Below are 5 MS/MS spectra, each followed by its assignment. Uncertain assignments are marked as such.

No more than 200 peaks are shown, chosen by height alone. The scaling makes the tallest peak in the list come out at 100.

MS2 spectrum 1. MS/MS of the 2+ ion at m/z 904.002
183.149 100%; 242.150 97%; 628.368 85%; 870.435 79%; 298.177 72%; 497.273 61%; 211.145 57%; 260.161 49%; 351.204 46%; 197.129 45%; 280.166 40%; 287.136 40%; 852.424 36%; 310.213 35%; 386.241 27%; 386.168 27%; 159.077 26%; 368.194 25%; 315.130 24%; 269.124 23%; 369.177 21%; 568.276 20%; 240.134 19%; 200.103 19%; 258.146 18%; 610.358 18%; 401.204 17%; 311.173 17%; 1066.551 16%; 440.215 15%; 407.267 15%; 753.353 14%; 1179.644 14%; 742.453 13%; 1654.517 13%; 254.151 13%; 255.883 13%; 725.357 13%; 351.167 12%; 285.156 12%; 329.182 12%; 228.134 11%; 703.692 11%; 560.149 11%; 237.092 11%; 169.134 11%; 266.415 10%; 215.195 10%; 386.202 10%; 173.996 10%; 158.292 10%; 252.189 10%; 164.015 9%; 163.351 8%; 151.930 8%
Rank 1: VQGTVAENAPVIPISAQL (confidence 90%)
Fragment matches: 228.13 b(2) | 240.13 int(GTV-18) | 242.15 y(2)-18 | 258.15 int(GTV) | 260.16 y(2) | 269.12 int(QGT-18) | 280.17 int(PIS-18) | 285.16 b(3) | 287.14 int(QGT) | 298.18 int(PIS) | 310.21 int(PVI) | 315.13 int(AEN) | 329.18 int(GTVA) | 368.19 b(4)-18 | 369.18 b(4)-17 | 386.17 int(AENA) | 386.20 b(4) | 401.20 y(4)-17 | 407.27 int(PVIP) | 497.27 int(PISAQ) | 610.36 y(6)-18 | 628.37 y(6) | 852.42 b(9)-18 | 870.44 b(9) | 1066.55 b(11) | 1179.64 b(12)

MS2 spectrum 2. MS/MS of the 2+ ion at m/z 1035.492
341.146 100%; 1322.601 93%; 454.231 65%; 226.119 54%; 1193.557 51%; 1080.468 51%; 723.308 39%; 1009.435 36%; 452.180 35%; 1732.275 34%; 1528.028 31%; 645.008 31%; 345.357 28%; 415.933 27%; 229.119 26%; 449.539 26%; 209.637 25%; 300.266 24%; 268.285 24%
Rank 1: GEEGNHVGSAAALEPQDLIY (confidence 90%)
Fragment matches: 341.15 int(PQD) | 454.23 int(PQDL) | 723.31 b(7) | 1009.44 b(11) | 1080.47 b(12) | 1193.56 b(13) | 1322.60 b(14)

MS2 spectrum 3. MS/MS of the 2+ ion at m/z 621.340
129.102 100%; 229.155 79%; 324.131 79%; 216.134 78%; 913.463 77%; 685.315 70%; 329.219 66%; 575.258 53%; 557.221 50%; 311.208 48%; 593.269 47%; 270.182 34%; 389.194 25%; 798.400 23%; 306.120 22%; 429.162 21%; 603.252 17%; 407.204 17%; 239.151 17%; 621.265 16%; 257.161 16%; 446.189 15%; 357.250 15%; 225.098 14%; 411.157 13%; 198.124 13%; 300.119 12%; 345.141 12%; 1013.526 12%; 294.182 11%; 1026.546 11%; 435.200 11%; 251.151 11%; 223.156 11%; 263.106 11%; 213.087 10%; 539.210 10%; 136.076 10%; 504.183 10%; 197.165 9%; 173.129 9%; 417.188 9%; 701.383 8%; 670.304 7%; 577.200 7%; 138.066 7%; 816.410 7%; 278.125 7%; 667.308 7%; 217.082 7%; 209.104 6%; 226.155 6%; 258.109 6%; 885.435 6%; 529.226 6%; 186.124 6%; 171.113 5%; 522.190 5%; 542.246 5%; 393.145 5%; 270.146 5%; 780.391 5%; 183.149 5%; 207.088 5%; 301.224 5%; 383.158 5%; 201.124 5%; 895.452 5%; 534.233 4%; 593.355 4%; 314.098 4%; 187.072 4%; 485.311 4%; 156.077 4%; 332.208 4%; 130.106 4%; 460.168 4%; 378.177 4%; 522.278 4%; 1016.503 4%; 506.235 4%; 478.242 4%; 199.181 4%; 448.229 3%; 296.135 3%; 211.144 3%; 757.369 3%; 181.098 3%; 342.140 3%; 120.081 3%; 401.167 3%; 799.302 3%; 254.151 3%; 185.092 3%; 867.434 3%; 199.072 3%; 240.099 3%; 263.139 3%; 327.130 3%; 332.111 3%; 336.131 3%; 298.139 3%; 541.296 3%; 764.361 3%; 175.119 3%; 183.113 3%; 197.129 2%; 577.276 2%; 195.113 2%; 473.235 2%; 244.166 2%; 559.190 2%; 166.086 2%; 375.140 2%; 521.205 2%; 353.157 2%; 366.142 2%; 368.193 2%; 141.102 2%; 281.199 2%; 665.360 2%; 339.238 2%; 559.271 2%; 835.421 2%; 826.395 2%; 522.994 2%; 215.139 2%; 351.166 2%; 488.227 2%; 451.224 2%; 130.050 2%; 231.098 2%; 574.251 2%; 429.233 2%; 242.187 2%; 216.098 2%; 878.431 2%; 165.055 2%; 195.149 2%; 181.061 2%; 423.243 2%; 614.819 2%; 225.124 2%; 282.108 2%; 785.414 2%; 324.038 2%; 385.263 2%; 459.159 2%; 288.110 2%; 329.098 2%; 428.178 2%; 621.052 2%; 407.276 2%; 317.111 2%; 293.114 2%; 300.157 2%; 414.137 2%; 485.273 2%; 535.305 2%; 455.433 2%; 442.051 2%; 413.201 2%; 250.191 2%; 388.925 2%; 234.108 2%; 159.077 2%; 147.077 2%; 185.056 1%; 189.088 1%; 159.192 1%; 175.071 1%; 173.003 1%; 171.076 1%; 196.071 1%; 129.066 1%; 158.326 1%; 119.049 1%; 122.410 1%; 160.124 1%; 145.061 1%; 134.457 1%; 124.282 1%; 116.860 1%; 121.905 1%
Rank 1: SKLPDSEQKPL (confidence 99%)
Fragment matches: 198.12 b(2)-18 | 211.14 y(2)-18 | 216.13 b(2) | 229.16 y(2) | 282.11 int(PDS-18) | 300.12 int(PDS) | 301.22 a(3) | 311.21 b(3)-18 | 314.10 int(DSE-18) | 327.13 int(SEQ-18) | 329.22 b(3) | 332.11 int(DSE) | 339.24 y(3)-18 | 345.14 int(SEQ) | 357.25 y(3) | 413.20 int(LPDS) | 429.16 int(PDSE) | 448.23 y(8)-18^2 | 460.17 int(DSEQ) | 473.24 int(SEQK) | 485.31 y(4) | 541.30 b(5) | 557.22 int(PDSEQ) | 685.32 int(PDSEQK) | 701.38 y(6) | 757.37 b(7) | 798.40 y(7)-18 | 816.41 y(7) | 885.44 b(8) | 895.45 y(8)-18 | 913.46 y(8) | 1013.53 b(9) | 1026.55 y(9)

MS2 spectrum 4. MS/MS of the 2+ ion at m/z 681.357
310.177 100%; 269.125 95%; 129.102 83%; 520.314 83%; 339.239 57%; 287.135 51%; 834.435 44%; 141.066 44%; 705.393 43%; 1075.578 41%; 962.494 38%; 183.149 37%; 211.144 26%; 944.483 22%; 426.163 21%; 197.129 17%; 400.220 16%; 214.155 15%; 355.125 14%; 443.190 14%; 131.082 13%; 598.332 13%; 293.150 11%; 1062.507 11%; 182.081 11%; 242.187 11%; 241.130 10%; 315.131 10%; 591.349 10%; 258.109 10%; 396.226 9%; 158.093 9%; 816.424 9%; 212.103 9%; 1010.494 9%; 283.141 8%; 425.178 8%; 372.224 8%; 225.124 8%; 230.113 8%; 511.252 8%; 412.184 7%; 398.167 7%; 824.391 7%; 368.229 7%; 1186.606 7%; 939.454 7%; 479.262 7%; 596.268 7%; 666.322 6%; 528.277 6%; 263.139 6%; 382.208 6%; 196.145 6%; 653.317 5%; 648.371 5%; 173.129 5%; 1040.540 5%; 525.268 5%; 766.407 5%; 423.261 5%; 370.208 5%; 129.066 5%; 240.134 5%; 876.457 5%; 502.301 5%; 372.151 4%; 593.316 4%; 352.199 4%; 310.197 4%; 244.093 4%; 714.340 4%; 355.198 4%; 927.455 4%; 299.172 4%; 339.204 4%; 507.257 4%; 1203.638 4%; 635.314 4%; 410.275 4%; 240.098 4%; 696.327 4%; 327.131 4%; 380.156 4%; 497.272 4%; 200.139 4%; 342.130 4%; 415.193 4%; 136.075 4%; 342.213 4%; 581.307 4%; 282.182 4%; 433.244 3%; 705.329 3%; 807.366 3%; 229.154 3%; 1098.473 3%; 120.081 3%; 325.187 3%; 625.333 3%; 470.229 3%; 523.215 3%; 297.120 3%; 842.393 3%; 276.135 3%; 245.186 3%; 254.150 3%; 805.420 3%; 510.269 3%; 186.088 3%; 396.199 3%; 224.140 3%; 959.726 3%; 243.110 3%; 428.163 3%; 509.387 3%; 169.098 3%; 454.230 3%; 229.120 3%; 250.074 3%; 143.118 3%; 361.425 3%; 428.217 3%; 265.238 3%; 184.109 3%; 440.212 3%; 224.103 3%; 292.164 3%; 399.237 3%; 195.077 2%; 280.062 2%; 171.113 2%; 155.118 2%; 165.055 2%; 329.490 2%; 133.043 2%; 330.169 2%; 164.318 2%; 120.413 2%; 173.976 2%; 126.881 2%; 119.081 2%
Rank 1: GTQIQEGGAPIKY (confidence 99%)
Fragment matches: 129.07 int(GA) | 131.08 a(2) | 136.08 immonium Y | 141.07 b(2)-18 | 169.10 int(AP) | 182.08 y(1) | 183.15 int(PI-28) | 186.09 int(GGA) | 211.14 int(PI) | 212.10 int(TQ-18) | 230.11 int(TQ) | 240.10 int(QE-18) | 242.19 int(IK) | 244.09 int(EGG) | 258.11 int(QE) | 269.13 b(3)-18 | 282.18 int(API) | 283.14 int(GGAP) | 287.14 b(3) | 292.16 y(2)-18 | 293.15 y(2)-17 | 297.12 int(QEG-18) | 310.18 y(2) | 315.13 int(QEG) | 339.20 int(GAPI) | 339.24 int(PIK) | 370.21 int(QIQ) | 372.15 int(QEGG) | 372.22 a(4) | 382.21 b(4)-18 | 400.22 b(4) | 410.28 int(APIK) | 423.26 y(3) | 428.22 int(IQEG) | 502.30 y(4)-18 | 510.27 b(5)-18 | 511.25 b(5)-17 | 520.31 y(4) | 528.28 b(5) | 591.35 y(5) | 593.32 y(11)-18^2 | 648.37 y(6) | 696.33 b(7)-18 | 705.39 y(7) | 714.34 b(7) | 816.42 y(8)-18 | 824.39 b(9)-18 | 834.44 y(8) | 842.39 b(9) | 939.45 b(10) | 944.48 y(9)-18 | 962.49 y(9) | 1075.58 y(10) | 1186.61 y(11)-17 | 1203.64 y(11)

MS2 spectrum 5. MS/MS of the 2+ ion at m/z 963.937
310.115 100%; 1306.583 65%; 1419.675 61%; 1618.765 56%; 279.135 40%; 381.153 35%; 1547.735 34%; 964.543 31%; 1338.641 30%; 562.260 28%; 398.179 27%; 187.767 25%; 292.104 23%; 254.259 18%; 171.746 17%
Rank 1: DGHAQISEQRDQPQGGGF (confidence 60%)
Fragment matches: 292.10 b(3)-18 | 310.12 b(3) | 381.15 b(4) | 562.26 y(6)

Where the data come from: The biological material was derived from Caenorhabditis elegans. Proteolysis: chymotrypsin.